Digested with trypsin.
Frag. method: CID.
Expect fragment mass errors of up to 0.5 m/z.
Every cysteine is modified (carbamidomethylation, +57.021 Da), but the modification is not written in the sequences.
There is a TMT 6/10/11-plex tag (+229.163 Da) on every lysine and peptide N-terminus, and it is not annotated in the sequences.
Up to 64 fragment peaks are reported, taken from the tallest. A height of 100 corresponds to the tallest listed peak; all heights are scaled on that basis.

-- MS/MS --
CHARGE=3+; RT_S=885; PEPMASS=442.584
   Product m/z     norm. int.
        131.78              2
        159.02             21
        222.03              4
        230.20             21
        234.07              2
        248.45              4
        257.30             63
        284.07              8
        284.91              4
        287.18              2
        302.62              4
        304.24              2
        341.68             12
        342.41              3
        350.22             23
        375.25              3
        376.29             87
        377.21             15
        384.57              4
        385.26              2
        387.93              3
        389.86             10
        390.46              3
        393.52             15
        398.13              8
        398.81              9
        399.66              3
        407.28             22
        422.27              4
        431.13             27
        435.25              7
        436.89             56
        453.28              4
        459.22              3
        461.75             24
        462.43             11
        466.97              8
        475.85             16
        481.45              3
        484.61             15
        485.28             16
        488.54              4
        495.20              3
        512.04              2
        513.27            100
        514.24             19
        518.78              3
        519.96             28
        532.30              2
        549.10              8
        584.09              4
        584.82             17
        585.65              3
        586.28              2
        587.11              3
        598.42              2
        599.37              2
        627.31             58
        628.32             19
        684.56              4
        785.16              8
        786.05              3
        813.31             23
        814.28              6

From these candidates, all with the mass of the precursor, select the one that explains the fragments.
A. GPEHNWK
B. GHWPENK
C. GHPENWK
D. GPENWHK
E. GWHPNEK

Which one? D, GPENWHK. b and y ion matches: 8 for A, 4 for B, 4 for C, 11 for D and 4 for E.

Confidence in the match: 99%
Assignments:
159.02,imm(W)
257.30,y2^2+ or b3^2+
287.18,b1
350.22,y3^2+
376.29,y1
377.21,y1 M+1
407.28,b5^2+ or y4^2+
436.89,precursor-H2O^3+
475.85,b6^2+
485.28,a3
513.27,y2 or b3
627.31,b4
628.32,b4 M+1
813.31,b5 or y4